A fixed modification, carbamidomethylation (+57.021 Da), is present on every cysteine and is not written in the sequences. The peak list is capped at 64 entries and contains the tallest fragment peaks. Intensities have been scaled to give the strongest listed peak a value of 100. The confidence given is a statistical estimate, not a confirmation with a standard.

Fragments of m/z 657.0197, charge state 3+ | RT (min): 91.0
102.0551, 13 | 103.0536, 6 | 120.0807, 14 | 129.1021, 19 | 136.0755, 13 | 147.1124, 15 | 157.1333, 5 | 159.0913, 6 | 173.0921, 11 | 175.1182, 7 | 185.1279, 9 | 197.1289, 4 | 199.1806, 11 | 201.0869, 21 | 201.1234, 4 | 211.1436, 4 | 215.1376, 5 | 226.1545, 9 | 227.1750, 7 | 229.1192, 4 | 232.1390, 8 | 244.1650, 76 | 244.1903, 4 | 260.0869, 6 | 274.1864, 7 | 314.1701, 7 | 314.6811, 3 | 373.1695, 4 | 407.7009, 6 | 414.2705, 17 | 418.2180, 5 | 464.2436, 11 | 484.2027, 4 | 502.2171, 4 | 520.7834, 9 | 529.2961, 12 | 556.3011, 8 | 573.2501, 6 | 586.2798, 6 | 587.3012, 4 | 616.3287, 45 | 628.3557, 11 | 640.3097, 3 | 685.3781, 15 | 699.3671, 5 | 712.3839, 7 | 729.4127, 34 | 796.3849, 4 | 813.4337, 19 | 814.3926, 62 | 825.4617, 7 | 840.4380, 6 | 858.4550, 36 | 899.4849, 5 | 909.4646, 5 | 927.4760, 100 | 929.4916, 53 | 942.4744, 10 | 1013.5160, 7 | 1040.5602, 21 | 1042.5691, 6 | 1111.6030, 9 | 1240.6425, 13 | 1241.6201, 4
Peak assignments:
927.4760	b9
244.1650	y2
814.3926	b8
929.4916	y9
616.3287	y6
858.4550	y8
729.4127	y7
201.0869	int AE
1040.5602	b10
129.1021	y1-H2O
414.2705	y4
147.1124	y1
102.0551	immonium E
1240.6425	b12
529.2961	y5
464.2436	b9 2+
199.1806	int LL-CO
173.0921	int AE-CO
226.1545	y2-H2O
1111.6030	b11
520.7834	b10 2+
185.1279	int LA
556.3011	b11 2+
227.1750	int LL
712.3839	y7-NH3
314.1701	int LAE
407.7009	b8 2+
840.4380	y8-H2O
260.0869	int SDG
586.2798	b6
1042.5691	y10
699.3671	b7
909.4646	b9-H2O
899.4849	a9
157.1333	int LA-CO
229.1192	int DL
373.1695	int ISDG
201.1234	int IS
796.3849	b8-H2O
211.1436	int LP
Peptide: KGPTSDLDLLAEISDGLPK 0.99
Formula: C86H145N21O31; Monoisotopic mass: 1968.0415 Da; Mass error: -2.2 ppm; Explained intensity: 80%; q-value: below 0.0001; Order not shown by the fragments: K1-D6, G16-L17

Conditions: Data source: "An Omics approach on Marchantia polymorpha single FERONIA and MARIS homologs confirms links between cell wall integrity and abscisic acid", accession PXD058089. The sample originates from Marchantia polymorpha. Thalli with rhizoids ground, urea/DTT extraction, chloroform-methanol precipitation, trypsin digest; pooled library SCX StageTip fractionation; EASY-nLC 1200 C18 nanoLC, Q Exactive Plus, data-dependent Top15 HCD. Sample conditions: run type: fraction series; material: thallus with rhizoids; pooled conditions: Tak-1, Tak-2, Mpfer-1, Mpmri-1; extract: strong cation exchange fractionation; fraction: SCX fraction 8. The protease here was trypsin. Recorded with HCD fragmentation (instrument: Q Exactive Plus).